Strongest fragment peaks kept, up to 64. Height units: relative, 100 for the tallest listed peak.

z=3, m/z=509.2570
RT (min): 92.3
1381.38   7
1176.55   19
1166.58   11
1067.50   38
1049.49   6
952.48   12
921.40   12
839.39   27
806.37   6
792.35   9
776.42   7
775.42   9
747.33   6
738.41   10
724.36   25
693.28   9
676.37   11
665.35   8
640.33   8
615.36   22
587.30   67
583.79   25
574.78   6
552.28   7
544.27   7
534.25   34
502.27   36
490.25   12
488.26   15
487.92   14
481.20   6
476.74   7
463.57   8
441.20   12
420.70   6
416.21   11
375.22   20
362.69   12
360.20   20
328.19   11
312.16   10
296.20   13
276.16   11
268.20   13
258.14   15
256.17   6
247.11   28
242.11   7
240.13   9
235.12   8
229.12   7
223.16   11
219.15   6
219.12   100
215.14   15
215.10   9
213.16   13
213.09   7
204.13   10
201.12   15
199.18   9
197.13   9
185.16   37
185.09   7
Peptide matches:
#1 M[Oxidation]VIVDIDHPDVEK [confident, 99%]
Formula: C66H108N16O23S; Bonds covered: 10 of 12; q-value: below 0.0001; Protein: Vitamin B12-dependent ribonucleotide reductase (CT0578, Q8KEV4); Protein's organism: Chlorobaculum tepidum
Peak annotations: internal-PD-CO (185.09), internal-VI-CO (185.16), internal-DI-CO (201.12), internal-PD (213.09), internal-VI (213.16), internal-VD (215.10), a2 (219.12), internal-DI (229.12), internal-HP (235.12), b2 (247.11), y2-H2O (258.14), y2 (276.16), b3-CH4SO (296.20), internal-PDV (312.16), internal-IVD (328.19), b3 (360.20), y6^2 (362.69), y3 (375.22), internal-PDVE (441.20), y8^2 (476.74), internal-DIDH (481.20), p-CH4SO^3 (487.92), p-CH4SO^3 13C (488.26), y4 (490.25), y9^2 (534.25), y10-H2O^2 (574.78), y10^2 (583.79), y5 (587.30), y11^2 (640.33), y6 (724.36), b7-CH4SO (738.41), y7 (839.39), y8 (952.48), y9-H2O (1049.49), y9 (1067.50), y10 (1166.58)

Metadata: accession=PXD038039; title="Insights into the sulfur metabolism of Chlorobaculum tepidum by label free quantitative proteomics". The sample was taken from Chlorobaculum tepidum TLS. Sample details: material: whole cell lysate; time: 40 hours post incubation. For digestion, trypsin was used. Fragmented using HCD.